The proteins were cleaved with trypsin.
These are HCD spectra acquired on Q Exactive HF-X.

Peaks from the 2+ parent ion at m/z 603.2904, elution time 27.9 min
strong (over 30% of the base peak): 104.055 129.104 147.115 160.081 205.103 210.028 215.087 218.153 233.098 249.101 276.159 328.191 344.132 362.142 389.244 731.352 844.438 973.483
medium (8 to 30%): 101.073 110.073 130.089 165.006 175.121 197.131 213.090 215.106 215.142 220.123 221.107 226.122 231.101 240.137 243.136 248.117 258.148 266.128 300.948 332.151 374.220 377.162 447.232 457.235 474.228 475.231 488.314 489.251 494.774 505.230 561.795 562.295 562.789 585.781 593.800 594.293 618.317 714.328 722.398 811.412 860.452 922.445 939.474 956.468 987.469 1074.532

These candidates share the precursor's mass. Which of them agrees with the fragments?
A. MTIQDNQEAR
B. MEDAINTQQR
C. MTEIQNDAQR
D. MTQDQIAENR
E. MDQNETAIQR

Option C, MTEIQNDAQR.

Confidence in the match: 99%
Identified fragments: y1 (175.121), y3 (374.220), y4 (489.251), y6 (731.352), y7 (844.438), y8 (973.483), y9 (1074.532), b2 (233.098), b3 (362.142), b4 (475.231), y6-NH3 (714.328), b2-H2O (215.087), b3-H2O (344.132), a2 (205.103), a4 (447.232), imm(Q) (101.073), imm(M) (104.055)
Apparently also in the isolation window: TDKELIDGDAK/2 at m/z 602.82, with y1 (147.115), y2 (218.153), b4 (474.228), y5 (505.230), y6 (618.317), y8 (860.452)